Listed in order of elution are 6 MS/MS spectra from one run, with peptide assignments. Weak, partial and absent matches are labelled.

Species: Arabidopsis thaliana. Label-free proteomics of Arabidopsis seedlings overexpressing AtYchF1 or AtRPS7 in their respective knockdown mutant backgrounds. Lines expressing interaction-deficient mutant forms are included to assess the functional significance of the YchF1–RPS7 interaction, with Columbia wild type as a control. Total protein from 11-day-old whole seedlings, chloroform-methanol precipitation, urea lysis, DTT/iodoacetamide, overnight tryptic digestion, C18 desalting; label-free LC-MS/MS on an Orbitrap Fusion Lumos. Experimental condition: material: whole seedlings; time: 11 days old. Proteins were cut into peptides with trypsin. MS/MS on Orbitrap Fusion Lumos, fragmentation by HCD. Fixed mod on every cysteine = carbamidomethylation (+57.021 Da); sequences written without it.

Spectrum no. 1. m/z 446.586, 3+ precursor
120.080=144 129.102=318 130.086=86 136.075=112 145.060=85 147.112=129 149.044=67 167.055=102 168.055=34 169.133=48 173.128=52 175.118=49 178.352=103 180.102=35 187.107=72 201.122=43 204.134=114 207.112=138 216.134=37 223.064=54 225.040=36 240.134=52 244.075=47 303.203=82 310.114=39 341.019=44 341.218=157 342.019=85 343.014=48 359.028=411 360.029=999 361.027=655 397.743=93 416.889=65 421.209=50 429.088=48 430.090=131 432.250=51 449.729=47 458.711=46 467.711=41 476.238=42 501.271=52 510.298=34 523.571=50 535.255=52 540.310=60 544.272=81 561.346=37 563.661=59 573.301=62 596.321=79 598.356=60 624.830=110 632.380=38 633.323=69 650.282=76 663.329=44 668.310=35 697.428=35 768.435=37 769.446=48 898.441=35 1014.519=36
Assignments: y1-H2O (129.102) | y1-NH3 (130.086) | y1 (147.112) | y3 (341.218) | y7^2 (397.743) | y10^2 (540.310) | b5 (544.272) | b11^2 (596.321) | y5 (598.356) | y6 (697.428)
Rank 1: (+43.01)-SKVDAPVEKPPK
Reliability: long shot
Other possibilities: SK(+43.01)VDAPVEKPPK [long shot]
The doubt is over which residue is modified.

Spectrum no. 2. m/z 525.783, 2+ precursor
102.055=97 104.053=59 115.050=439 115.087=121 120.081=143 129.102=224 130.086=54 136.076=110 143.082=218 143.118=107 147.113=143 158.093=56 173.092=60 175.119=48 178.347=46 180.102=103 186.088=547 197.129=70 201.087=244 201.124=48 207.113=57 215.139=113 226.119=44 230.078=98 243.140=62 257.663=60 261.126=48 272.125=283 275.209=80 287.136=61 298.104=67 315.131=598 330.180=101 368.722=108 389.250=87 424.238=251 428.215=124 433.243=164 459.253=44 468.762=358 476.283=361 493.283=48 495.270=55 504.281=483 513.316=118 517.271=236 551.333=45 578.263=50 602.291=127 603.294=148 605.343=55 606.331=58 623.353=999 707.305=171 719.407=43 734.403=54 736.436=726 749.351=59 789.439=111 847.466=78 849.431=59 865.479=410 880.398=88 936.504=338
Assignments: imm(E) (102.055) | b1 (115.050) | imm(F) (120.081) | y1-H2O (129.102) | y1-NH3 (130.086) | y1 (147.113) | a2 (158.093) | internal-AE-CO (173.092) | b2 (186.088) | internal-AE (201.087) | y2 (275.209) | a3 (287.136) | b3 (315.131) | internal-SNK (330.180) | y6^2 (368.722) | y3 (389.250) | y7-H2O^2 (424.238) | b4 (428.215) | y7^2 (433.243) | y4-NH3 (459.253) | y8^2 (468.762) | y4 (476.283) | p-NH3^2 (517.271) | y5-H2O (605.343) | y5-NH3 (606.331) | y5 (623.353) | y6-NH3 (719.407) | y6 (736.436) | y7-H2O (847.466) | y7 (865.479)
Rank 1: (+43.01)-AAEIFSNKK
Reliability: very likely
Other possibilities: nothing close

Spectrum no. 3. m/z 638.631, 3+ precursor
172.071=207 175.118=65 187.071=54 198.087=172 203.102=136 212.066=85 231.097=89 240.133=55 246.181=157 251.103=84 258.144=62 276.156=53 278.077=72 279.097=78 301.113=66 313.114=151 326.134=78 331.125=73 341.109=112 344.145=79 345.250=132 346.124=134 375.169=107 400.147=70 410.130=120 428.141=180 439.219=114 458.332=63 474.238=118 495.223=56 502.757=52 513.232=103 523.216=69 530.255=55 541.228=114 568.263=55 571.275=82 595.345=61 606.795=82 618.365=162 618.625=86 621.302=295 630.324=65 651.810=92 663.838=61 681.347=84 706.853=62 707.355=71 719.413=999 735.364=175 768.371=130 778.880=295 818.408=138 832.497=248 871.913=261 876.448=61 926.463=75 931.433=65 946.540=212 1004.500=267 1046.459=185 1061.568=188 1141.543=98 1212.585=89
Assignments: b1 (172.071) | b2-NH3 (212.066) | y2-H2O (258.144) | y2 (276.156) | internal-GESG (331.125) | b3-NH3 (341.109) | b4-NH3 (428.141) | y3 (439.219) | y4 (568.263) | y8^2 (571.275) | y9^2 (606.795) | y5 (681.347) | y11^2 (706.853) | y11^2 13C (707.355) | y12^2 (735.364) | y13^2 (778.880) | y6 (818.408) | y15^2 (871.913) | y8 (1141.543) | y9 (1212.585)
Rank 1: (+43.01)-QGESGSIAHWHLEYEK
Reliability: very likely
Other possibilities: nothing close

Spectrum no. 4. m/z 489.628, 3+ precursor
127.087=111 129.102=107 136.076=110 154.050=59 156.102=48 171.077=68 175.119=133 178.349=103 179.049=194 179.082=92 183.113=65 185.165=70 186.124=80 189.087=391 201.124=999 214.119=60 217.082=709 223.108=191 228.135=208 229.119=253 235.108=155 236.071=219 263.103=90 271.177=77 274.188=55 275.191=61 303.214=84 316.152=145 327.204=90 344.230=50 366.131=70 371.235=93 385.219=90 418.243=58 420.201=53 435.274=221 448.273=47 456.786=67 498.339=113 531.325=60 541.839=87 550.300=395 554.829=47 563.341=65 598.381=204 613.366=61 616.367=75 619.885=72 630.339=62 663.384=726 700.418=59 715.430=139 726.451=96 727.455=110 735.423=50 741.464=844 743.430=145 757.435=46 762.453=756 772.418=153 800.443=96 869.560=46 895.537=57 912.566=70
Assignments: y1-H2O (129.102) | a2 (201.124) | b2 (229.119) | y2 (303.214) | internal-INV (327.204) | y6^2 (371.235) | internal-NVK(+43.01) (385.219) | y3 (418.243) | y7-NH3^2 (448.273) | y7^2 (456.786) | y4 (531.325) | y9-NH3^2 (554.829) | y9^2 (563.341) | y10^2 (619.885) | y6 (741.464) | y7-NH3 (895.537) | y7 (912.566)
Rank 1: DIINVK(+43.01)PLIDRK
Reliability: very likely
Other possibilities: nothing close

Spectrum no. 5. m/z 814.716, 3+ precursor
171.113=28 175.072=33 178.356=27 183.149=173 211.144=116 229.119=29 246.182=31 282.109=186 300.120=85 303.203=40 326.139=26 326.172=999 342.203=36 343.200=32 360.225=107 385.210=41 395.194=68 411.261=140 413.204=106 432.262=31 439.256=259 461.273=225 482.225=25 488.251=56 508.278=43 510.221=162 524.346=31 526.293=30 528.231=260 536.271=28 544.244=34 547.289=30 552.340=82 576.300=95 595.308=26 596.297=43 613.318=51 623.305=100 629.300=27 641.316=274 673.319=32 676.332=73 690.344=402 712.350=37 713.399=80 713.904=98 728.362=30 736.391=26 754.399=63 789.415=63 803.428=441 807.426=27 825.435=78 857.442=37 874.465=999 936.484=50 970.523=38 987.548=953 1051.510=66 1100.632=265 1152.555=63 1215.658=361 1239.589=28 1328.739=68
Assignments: no assignments
Rank 1: no confident match

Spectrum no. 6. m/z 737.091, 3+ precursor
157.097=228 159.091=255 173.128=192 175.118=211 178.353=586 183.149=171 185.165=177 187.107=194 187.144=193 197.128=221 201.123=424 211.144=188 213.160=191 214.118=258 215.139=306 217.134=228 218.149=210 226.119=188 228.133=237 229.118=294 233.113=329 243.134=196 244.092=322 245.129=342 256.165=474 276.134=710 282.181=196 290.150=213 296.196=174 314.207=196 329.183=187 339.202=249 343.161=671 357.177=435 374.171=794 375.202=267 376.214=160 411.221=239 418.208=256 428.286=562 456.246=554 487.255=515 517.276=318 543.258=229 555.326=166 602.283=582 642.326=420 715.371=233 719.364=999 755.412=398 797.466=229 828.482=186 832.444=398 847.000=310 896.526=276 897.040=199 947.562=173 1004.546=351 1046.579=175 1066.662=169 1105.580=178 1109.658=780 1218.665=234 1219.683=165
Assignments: y2-NH3 (201.123) | y2 (218.149) | internal-GDA (244.092) | internal-VVG (256.165) | internal-PAL (282.181) | b2 (290.150) | y3-NH3 (314.207) | internal-VGDA (343.161) | internal-GDAL (357.177) | internal-FQV (375.202) | b3 (418.208) | y4 (428.286) | b4 (517.276) | y11^2 (555.326) | y16^2 (797.466) | y8 (828.482) | y17^2 (847.000) | y18^2 (896.526) | y11 (1109.658)
Rank 1: (+43.01)-VFQVVGDALKPALDTALPIAK
Reliability: long shot
Other possibilities: nothing close